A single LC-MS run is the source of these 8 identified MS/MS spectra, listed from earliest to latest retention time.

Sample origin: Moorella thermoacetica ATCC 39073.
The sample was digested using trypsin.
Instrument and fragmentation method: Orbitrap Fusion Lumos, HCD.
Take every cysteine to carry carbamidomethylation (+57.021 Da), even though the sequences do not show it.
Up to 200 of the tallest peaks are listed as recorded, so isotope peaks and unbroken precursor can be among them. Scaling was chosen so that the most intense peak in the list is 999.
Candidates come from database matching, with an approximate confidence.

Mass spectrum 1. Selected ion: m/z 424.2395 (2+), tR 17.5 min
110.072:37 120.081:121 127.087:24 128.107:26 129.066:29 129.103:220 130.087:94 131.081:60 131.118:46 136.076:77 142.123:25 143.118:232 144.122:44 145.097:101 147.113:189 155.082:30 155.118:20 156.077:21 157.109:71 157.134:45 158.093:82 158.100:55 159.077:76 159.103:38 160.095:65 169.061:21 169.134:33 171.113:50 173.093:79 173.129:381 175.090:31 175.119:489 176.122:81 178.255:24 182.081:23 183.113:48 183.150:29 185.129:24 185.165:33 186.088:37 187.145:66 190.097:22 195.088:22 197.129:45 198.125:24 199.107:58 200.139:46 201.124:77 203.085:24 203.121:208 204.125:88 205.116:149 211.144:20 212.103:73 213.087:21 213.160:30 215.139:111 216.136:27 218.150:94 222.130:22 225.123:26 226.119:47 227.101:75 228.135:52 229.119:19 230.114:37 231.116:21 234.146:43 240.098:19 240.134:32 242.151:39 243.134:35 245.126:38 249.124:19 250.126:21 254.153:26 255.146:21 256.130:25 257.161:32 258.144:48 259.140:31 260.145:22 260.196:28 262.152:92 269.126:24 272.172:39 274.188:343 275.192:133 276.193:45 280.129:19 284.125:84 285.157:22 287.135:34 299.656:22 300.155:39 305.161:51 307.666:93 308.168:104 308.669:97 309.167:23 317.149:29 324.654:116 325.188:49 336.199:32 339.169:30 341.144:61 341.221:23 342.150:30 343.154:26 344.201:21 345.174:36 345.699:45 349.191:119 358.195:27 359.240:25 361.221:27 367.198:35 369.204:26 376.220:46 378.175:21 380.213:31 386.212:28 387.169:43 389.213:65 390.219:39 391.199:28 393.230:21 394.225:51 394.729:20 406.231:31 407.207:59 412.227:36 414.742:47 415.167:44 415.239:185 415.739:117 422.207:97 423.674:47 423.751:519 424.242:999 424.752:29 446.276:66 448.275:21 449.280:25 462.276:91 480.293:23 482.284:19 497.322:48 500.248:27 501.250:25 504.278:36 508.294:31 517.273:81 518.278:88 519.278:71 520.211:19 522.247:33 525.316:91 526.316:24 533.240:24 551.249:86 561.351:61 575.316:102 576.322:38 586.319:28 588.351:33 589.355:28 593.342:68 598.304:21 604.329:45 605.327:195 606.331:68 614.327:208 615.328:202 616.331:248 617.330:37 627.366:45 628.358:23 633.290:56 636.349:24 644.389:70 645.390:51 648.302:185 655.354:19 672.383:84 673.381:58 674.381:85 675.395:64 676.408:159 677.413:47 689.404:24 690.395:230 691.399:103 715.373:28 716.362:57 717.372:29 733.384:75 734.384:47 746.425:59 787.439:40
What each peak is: y1 +K at 147.113 | y2 +A at 218.150 | y3 +M at 349.191 | y4 +L at 462.276 | y6 +QV at 689.404 | y7 +G at 746.425 | b2 +TG at 159.077 | b3 +Q at 287.135 | y1-H2O at 129.103 | y1-NH3 at 130.087 | y2-H2O at 200.139 | y2-NH3 at 201.124 | y6-NH3 at 672.383 | b3-H2O at 269.126 | a2 at 131.081 | a3 at 259.140 | p-H2O 2+ at 415.239 | p 2+ at 424.242 | p-H2O 2+ iso1 at 415.739 | y6-NH3 iso1 at 673.381
Best candidate: TGQVLMAK
Estimated confidence: 0.90
Next best: none in contention
Calculated mass: 846.4633 Da
Error: +1.3 ppm

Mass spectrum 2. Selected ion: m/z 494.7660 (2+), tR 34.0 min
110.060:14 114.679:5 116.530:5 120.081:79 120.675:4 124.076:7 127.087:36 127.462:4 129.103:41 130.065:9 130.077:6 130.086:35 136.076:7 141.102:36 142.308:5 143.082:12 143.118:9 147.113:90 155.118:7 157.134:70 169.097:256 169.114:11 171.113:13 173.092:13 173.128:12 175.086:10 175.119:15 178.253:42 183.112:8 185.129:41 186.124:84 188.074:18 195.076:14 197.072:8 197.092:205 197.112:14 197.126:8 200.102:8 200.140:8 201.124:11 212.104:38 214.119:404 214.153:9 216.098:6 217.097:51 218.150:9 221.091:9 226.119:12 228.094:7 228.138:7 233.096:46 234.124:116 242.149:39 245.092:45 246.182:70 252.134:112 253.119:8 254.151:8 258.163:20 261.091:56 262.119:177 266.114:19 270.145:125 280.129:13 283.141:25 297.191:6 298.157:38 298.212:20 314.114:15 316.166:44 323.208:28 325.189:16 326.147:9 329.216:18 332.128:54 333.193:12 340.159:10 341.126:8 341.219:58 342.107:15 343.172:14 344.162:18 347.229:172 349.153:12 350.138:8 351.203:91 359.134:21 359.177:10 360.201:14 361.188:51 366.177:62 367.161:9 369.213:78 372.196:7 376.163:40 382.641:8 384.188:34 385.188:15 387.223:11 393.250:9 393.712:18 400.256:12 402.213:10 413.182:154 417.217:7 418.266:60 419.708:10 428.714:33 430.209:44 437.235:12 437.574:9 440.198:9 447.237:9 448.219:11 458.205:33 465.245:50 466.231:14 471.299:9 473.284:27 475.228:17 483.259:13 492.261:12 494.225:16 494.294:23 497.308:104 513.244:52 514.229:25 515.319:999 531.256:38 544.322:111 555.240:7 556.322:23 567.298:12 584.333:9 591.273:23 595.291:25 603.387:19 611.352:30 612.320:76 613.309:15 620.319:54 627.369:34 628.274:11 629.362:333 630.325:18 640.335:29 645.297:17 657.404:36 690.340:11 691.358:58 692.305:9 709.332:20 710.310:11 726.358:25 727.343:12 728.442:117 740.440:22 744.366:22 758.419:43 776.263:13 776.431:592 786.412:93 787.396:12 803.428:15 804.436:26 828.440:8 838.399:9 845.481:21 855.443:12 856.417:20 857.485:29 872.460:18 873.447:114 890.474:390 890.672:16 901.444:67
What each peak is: y1 +R at 175.119 | y3 +QG at 360.201 | y4 +I at 473.284 | y5 +A at 544.322 | y6 +I at 657.404 | y7 +A at 728.442 | y8 +E at 857.485 | b2 +ME at 261.091 | b3 +A at 332.128 | y3-NH3 at 343.172 | b3-H2O at 314.114 | a2 at 233.096
Best candidate: MEAIAIQGR
Estimated confidence: 0.90
Next best: none in contention
Calculated mass: 987.5172 Da
Error: +0.3 ppm
Likely also present: VNFNPATVK (2+, m/z 495.27): y1 at 147.113 | b2 at 214.119 | y2 at 246.182 | y3 at 347.229 | b3 at 361.188 | y4 at 418.266 | b4 at 475.228 | y5 at 515.319 | y6 at 629.362 | b7 at 744.366 | y7 at 776.431 | y8 at 890.474

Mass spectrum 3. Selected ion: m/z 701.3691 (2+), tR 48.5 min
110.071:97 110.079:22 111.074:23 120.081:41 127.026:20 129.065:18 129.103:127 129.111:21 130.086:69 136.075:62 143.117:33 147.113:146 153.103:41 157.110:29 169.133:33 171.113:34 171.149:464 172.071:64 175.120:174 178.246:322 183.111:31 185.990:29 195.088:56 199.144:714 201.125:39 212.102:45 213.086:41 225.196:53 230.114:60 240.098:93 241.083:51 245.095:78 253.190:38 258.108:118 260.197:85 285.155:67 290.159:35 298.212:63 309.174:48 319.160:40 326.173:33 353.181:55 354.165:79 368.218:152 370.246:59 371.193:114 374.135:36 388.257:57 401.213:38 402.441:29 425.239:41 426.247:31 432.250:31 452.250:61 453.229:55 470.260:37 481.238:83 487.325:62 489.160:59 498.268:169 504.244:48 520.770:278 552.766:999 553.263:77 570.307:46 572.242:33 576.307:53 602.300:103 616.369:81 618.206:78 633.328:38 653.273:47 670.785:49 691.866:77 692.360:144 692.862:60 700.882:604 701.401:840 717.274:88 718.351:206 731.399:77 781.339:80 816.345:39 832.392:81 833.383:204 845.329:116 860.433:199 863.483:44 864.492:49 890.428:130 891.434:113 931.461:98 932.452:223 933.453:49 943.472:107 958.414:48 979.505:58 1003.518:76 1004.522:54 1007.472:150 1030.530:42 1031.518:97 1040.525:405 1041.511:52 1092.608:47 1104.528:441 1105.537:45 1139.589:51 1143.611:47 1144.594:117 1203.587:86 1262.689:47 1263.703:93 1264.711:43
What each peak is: y1 +K at 147.113 | y2 +I at 260.197 | y3 +Q at 388.257 | y4 +V at 487.325 | y5 +E at 616.369 | y6 +D at 731.399 | y7 +E at 860.433 | y8 +M(ox) at 1007.472 | y8 2+ at 504.244 | y9 +P at 1104.528 | y9 2+ at 552.766 | y10 +V at 1203.587 | y10 2+ at 602.300 | b2 +VV at 199.144 | b3 +V at 298.212 | y1-H2O at 129.103 | y1-NH3 at 130.086 | y3-H2O at 370.246 | y8-CH4SO at 943.472 | y9-CH4SO at 1040.525 | y9-CH4SO 2+ at 520.770 | y10-CH4SO at 1139.589 | a2 at 171.149 | p-H2O 2+ at 692.360 | internal PM(ox)E at 374.135 | internal EVQI at 470.260 | internal PM(ox)EDE at 618.206 | internal PM(ox)EDEV at 717.274 | y9 2+ iso1 at 553.263 | p-H2O 2+ iso1 at 692.862 | y9 iso1 at 1105.537
Best candidate: VVVPM(ox)EDEVQIK
Estimated confidence: 0.99
Next best: none in contention
Calculated mass: 1400.7221 Da
Error: +1.1 ppm
Protein's organism: Moorella thermoacetica
Likely also present: GNLLLGQESVSQR (2+, m/z 700.88): b2 at 172.071 | y1 at 175.120 | b3 at 285.155 | y5 at 576.307 | y8 at 890.428 | y9 at 1003.518

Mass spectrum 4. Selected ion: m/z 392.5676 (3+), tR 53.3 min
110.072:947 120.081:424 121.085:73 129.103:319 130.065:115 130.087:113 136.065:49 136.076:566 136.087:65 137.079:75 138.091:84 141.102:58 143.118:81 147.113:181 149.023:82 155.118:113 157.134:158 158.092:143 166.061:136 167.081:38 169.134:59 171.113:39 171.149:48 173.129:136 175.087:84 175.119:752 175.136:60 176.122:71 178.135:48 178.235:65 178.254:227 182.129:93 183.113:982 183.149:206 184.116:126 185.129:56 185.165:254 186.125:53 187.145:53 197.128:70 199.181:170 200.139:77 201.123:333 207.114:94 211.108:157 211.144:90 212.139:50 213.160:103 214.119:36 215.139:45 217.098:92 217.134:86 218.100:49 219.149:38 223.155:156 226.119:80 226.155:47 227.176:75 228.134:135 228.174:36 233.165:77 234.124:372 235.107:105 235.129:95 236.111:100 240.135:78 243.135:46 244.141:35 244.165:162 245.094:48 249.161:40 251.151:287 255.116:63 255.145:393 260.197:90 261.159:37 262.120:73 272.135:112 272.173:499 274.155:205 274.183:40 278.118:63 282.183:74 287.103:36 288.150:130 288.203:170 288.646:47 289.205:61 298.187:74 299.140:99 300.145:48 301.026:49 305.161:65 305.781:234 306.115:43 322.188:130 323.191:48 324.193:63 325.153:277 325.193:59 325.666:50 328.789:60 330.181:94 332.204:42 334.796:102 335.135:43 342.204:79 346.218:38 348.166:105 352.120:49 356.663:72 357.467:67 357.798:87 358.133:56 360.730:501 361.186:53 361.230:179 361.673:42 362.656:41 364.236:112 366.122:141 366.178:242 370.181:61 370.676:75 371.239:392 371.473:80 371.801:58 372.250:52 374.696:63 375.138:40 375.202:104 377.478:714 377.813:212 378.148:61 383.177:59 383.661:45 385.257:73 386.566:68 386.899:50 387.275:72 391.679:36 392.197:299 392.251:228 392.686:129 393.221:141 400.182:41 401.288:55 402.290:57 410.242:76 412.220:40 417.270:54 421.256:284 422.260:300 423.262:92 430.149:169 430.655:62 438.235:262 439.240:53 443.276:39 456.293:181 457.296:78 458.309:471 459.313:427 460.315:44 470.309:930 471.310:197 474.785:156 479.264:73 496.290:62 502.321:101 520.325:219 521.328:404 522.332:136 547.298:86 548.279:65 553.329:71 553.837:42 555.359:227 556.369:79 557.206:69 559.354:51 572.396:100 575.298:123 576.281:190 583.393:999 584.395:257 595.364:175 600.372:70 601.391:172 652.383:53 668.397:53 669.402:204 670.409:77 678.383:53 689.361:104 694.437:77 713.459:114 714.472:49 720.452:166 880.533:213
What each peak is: y1 +R at 175.119 | y2 +P at 272.173 | y3 +V at 371.239 | y3 2+ at 186.125 | y4 +V at 470.309 | y5 +L at 583.393 | y6 +H at 720.452 | y6 2+ at 360.730 | y7 2+ +L at 417.270 | y8 2+ +D at 474.785 | b2 +QV at 228.134 | y1-NH3 at 158.092 | y2-NH3 at 255.145 | b2-NH3 at 211.108 | b3-H2O at 325.153 | b4-H2O at 438.235 | b5-H2O at 575.298 | b5-NH3 at 576.281 | b5-H2O 2+ at 288.150 | b5-NH3 2+ at 288.646 | b6-NH3 at 689.361 | a2 at 200.139 | p-H2O 3+ at 386.566 | internal LHL at 364.236 | internal DLH at 366.178 | internal DLHL at 479.264 | imm. H at 110.072 | y1 iso1 at 176.122 | y6 2+ iso1 at 361.230 | p-H2O 3+ iso1 at 386.899 | b4-H2O iso1 at 439.240 | y4 iso1 at 471.310 | y5 iso1 at 584.395
Best candidate: QVDLHLVVPR
Estimated confidence: 0.99
Next best: none in contention
Calculated mass: 1174.6822 Da
Error: -1.1 ppm

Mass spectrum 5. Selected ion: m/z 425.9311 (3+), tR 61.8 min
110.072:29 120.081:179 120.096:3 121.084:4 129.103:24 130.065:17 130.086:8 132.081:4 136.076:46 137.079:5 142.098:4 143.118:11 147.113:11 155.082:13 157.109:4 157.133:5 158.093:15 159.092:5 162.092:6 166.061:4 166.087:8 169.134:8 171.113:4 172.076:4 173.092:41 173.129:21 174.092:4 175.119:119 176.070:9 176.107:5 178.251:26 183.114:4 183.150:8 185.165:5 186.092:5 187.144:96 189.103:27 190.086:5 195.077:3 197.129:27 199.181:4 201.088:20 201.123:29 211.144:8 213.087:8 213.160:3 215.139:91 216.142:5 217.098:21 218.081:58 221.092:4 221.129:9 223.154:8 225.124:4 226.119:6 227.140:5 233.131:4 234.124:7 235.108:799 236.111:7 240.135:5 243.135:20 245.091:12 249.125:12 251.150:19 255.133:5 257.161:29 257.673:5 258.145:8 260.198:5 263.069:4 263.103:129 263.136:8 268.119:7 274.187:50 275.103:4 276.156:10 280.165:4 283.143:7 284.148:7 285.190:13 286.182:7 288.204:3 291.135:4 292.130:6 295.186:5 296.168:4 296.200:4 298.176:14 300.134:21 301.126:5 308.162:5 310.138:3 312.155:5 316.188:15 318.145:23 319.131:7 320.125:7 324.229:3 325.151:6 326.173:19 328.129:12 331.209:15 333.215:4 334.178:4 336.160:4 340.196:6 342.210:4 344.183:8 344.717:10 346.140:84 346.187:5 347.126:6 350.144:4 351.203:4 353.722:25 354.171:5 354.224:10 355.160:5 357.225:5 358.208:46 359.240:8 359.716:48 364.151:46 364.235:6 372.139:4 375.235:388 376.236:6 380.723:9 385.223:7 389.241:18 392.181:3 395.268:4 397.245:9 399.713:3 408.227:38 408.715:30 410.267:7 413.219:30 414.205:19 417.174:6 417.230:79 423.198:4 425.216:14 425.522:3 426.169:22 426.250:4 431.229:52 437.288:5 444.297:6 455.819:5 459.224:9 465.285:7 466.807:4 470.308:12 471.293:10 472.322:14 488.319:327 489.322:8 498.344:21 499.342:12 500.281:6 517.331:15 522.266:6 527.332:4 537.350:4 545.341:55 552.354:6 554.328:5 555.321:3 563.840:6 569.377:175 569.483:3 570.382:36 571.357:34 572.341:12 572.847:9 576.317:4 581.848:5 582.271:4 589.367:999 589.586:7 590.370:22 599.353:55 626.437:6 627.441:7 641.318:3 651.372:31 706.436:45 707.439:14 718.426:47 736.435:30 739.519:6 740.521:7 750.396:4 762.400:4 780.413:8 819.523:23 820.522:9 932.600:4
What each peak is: y1 +R at 175.119 | y3 +LA at 359.240 | y4 +L at 472.322 | y5 +P at 569.377 | y5 2+ at 285.190 | y6 +H at 706.436 | y6 2+ at 353.722 | y7 +L at 819.523 | y7 2+ at 410.267 | y8 +L at 932.600 | y8 2+ at 466.807 | y9 2+ +T at 517.331 | y10 2+ +E at 581.848 | b2 +LE at 243.135 | b3 +T at 344.183 | y1-H2O at 157.109 | y1-NH3 at 158.093 | y3-NH3 at 342.210 | y5-NH3 at 552.354 | b2-H2O at 225.124 | b3-H2O at 326.173 | a2 at 215.139 | a3 at 316.188 | imm. H at 110.072 | a2 iso1 at 216.142 | y6 2+ iso1 at 354.224 | y5 iso1 at 570.382 | y6 iso1 at 707.439 | y7 iso1 at 820.522
Best candidate: LETLLHPLLAR
Estimated confidence: 0.90
Next best: none in contention
Calculated mass: 1274.7711 Da
Error: +0.3 ppm
Likely also present: AEYGLLKPILR (3+, m/z 424.93): b2 at 201.088 | y2 at 288.204 | b3 at 364.151 | y4 at 498.344 | y5 at 626.437 | y6 at 739.519

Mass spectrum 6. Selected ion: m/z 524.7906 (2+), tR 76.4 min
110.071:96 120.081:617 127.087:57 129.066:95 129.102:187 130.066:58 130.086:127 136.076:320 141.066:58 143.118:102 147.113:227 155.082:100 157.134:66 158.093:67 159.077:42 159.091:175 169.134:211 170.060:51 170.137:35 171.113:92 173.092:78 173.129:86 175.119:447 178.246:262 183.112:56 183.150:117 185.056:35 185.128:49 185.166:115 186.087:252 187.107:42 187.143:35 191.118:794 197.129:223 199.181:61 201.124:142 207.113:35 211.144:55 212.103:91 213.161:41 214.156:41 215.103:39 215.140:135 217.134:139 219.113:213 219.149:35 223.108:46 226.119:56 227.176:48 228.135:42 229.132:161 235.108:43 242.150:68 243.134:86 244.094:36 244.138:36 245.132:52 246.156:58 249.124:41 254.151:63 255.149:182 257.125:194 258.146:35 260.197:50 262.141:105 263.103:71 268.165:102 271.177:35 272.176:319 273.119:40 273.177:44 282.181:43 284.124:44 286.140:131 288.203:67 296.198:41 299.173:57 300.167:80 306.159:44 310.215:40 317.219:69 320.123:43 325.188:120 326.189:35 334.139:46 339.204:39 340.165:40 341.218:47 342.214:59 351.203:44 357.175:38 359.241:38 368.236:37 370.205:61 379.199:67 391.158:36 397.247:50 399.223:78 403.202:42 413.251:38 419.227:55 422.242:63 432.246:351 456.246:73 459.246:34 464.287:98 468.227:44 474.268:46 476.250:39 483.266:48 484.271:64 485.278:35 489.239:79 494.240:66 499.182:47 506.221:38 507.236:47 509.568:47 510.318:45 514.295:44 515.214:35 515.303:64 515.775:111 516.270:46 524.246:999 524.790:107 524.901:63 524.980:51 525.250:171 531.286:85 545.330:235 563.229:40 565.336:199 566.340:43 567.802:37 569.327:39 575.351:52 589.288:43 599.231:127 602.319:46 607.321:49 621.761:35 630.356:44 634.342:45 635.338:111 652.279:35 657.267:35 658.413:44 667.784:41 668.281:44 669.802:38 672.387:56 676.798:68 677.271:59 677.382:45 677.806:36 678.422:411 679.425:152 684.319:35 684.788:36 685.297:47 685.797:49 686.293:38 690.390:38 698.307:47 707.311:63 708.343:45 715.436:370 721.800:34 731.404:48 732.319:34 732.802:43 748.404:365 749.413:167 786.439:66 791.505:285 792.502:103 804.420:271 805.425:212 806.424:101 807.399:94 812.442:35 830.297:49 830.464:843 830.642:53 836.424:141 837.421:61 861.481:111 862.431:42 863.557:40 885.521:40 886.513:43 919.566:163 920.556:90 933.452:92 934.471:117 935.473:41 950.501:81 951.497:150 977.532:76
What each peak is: y1 +K at 147.113 | y2 +D at 262.141 | y4 +GL at 432.246 | y5 +I at 545.330 | y6 +L at 658.413 | y7 +G at 715.436 | y8 +D at 830.464 | y9 +F at 977.532 | b2 +AF at 219.113 | b3 +D at 334.139 | b4 +G at 391.158 | y1-H2O at 129.102 | y1-NH3 at 130.086 | a2 at 191.118 | p-NH3 2+ at 516.270 | p 2+ at 524.790 | internal DGL at 286.140 | internal FDG at 320.123 | internal GLIG at 341.218 | internal DGLI at 399.223 | imm. F at 120.081
Best candidate: AFDGLIGLDK
Estimated confidence: 0.90
Next best: none in contention
Calculated mass: 1047.5601 Da
Error: +6.3 ppm

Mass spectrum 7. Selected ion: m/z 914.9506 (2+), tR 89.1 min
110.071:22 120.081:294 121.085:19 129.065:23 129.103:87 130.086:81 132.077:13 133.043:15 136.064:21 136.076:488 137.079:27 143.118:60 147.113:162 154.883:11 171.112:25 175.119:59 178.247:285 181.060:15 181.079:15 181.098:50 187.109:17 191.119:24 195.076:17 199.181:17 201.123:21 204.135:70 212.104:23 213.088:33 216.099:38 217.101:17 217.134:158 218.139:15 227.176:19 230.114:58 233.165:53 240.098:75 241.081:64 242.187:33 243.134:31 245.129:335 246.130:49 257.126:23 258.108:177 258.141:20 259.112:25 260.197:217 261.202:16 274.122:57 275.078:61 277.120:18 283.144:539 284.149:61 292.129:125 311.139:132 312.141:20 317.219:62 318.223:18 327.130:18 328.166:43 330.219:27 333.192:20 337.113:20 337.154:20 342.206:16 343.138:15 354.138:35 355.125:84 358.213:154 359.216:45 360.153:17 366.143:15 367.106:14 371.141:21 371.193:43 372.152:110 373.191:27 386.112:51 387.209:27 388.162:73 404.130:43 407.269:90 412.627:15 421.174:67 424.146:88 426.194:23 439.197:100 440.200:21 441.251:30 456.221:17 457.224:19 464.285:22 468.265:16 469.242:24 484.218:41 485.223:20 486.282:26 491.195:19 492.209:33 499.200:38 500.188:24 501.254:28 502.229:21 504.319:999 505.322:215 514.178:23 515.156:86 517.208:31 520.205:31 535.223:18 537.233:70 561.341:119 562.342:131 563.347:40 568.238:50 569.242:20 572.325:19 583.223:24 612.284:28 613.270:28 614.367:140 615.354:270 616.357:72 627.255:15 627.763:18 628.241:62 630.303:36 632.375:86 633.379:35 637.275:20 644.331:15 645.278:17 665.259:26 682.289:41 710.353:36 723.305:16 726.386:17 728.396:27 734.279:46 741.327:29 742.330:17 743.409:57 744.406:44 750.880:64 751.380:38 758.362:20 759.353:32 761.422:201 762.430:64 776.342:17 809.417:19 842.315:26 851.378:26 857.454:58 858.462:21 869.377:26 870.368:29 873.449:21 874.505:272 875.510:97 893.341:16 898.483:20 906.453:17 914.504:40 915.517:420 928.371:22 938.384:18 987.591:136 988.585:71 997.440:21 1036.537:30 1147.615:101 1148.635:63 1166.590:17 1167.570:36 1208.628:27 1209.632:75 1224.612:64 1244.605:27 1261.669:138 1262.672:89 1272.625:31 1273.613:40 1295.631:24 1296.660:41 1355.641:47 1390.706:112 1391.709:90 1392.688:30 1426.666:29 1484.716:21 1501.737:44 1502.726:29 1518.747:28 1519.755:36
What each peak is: y1 +K at 147.113 | y2 +I at 260.197 | y3 +F at 407.269 | y4 +P at 504.319 | y5 +Q at 632.375 | y6 +E at 761.422 | y7 +L at 874.505 | y8 +L at 987.591 | y9 +C at 1147.615 | y10 +N at 1261.669 | y11 +E at 1390.706 | y12 +Q at 1518.747 | b2 +FY at 311.139 | b3 +Q at 439.197 | b4 +E at 568.238 | b5 +N at 682.289 | b6 +C at 842.315 | y1-H2O at 129.103 | y1-NH3 at 130.086 | y2-H2O at 242.187 | y5-NH3 at 615.354 | y6-H2O at 743.409 | y12-NH3 at 1501.737 | y12-H2O 2+ at 750.880 | b5-NH3 at 665.259 | b7-NH3 at 938.384 | a2 at 283.144 | p-NH3 2+ at 906.453 | internal LL-CO at 199.181 | internal PF-CO at 217.134 | internal LL at 227.176 | internal QE-CO at 230.114 | internal QE-H2O at 240.098 | internal LE at 243.134 | internal PF at 245.129 | internal CL-CO at 246.130 | internal QE at 258.108 | internal CL at 274.122 | internal YQ at 292.129 | internal PFI at 358.213 | internal LEQ at 371.193 | internal QEN at 372.152 | internal CLL at 387.209 | internal YQE at 421.174 | internal EQPF at 502.229 | internal ENCL at 517.208 | imm. F at 120.081 | imm. C(cam) at 133.043 | imm. Y at 136.076 | imm. F iso1 at 121.085 | imm. Y iso1 at 137.079 | internal PF-CO iso1 at 218.139 | internal QE iso1 at 259.112 | y2 iso1 at 261.202 | a2 iso1 at 284.149 | b2 iso1 at 312.141 | internal PFI iso1 at 359.216 | b3 iso1 at 440.200 | y4 iso1 at 505.322 | b4 iso1 at 569.242 | y5-NH3 iso1 at 616.357 | y5 iso1 at 633.379 | y6-H2O iso1 at 744.406 | y12-H2O 2+ iso1 at 751.380 | y6 iso1 at 762.430 | y7 iso1 at 875.510 | y10 iso1 at 1262.672 | y11 iso1 at 1391.709 | y12 iso1 at 1519.755
Best candidate: FYQENCLLEQPFIK
Estimated confidence: 0.99
Next best: none in contention
Calculated mass: 1827.8866 Da
Error: +0.0 ppm

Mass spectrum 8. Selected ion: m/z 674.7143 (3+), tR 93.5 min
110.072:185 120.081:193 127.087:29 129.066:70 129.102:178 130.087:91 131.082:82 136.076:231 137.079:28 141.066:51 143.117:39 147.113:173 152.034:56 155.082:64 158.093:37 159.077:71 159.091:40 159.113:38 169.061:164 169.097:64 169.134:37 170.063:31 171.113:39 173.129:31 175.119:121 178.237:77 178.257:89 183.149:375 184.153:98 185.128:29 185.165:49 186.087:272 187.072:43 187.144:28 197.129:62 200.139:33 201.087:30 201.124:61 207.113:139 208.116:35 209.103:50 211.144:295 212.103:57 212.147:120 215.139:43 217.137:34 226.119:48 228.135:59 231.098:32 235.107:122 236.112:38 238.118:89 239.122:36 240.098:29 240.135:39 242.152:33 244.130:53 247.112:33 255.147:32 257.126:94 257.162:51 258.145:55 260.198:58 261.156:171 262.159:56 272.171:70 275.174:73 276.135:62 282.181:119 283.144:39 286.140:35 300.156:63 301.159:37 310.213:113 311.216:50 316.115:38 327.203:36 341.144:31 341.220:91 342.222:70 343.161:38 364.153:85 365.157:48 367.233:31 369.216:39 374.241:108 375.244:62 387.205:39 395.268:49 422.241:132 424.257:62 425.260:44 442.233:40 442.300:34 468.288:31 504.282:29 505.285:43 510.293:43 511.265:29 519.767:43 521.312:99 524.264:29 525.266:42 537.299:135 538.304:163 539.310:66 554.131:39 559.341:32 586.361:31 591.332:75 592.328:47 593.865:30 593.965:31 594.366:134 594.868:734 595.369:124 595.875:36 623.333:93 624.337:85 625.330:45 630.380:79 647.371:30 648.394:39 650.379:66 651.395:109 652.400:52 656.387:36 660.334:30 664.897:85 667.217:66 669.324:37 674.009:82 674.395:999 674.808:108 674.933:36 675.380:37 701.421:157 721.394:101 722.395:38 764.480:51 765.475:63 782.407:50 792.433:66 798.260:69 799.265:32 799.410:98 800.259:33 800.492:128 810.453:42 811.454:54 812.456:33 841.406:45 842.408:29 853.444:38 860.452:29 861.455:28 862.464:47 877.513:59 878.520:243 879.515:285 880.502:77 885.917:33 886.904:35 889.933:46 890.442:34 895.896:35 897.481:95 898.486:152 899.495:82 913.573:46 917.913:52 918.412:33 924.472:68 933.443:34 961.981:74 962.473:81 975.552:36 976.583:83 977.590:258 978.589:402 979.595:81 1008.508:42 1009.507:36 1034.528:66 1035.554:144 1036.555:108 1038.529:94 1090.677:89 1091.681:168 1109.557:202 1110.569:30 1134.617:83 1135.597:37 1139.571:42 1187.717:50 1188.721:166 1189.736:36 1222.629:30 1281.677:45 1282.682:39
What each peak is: y1 +K at 147.113 | y2 +L at 260.198 | y5 +EAV at 559.341 | y6 +A at 630.380 | y7 +A at 701.421 | y8 +V at 800.492 | y9 +I at 913.573 | y11 2+ +GA at 521.312 | b6 at 669.324 | b7 +I at 782.407 | b8 +A at 853.444 | b9 +A at 924.472 | b11 +GG at 1038.529 | b11 2+ at 519.767 | b12 +A at 1109.557 | b13 +I at 1222.629 | y1-H2O at 129.102 | y1-NH3 at 130.087 | imm. H at 110.072 | b12 iso1 at 1110.569
Best candidate: TTESHLIAAGGAIVAAEAVLK
Estimated confidence: 0.90
Next best: none in contention
Calculated mass: 2021.1157 Da
Error: +2.7 ppm